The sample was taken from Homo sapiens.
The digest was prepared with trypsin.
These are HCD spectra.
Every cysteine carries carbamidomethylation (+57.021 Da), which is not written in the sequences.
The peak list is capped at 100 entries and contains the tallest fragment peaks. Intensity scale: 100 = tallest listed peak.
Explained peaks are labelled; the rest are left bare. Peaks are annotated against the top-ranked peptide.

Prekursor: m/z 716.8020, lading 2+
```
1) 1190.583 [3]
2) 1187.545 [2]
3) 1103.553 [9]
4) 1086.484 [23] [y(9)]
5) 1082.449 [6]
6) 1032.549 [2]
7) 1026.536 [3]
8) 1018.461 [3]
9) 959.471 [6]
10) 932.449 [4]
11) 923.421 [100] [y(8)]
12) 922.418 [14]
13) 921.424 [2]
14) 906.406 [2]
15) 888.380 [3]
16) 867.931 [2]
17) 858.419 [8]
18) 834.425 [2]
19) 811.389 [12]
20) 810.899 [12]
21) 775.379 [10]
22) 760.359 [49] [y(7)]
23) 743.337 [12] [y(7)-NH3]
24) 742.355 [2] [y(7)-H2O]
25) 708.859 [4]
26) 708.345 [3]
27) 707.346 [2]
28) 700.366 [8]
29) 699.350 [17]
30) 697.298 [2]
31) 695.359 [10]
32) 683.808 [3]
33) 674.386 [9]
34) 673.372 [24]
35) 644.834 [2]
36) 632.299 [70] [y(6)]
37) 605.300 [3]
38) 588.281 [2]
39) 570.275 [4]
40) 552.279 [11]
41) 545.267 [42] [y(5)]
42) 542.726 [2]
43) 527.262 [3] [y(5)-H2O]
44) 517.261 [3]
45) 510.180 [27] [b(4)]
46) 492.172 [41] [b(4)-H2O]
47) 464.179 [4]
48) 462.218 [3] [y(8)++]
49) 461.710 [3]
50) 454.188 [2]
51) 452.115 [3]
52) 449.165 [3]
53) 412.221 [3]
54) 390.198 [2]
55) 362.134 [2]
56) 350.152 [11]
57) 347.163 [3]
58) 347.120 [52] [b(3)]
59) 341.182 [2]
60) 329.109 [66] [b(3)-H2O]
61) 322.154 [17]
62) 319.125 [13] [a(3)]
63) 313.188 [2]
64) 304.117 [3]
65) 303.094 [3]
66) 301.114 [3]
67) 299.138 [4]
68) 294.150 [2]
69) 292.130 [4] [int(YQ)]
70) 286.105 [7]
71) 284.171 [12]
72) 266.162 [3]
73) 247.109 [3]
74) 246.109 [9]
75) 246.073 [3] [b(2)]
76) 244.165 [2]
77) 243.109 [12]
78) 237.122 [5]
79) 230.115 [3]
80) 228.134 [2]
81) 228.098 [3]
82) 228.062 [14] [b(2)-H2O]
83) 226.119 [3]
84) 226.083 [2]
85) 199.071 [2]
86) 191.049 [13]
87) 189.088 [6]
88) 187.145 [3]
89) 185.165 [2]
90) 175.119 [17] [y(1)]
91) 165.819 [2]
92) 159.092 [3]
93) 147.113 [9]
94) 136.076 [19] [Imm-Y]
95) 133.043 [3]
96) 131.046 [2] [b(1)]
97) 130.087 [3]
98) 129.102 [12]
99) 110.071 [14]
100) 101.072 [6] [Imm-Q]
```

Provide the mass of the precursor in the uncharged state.
Take the m/z, subtract 1.00728, multiply what remains by 2, and you get 1431.589 Da.

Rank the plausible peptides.
[Carbamyl]-SDTYYQSPTGDR
Probability: 99%
Other contenders: -

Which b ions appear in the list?
b1, b2, b3 and b4.

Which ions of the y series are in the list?
y1, y5, y6, y7, y8 and y9.

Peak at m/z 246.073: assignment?
The annotation at m/z 246.073 is b(2), which stands for the first 2 residues (SD), charge 1+.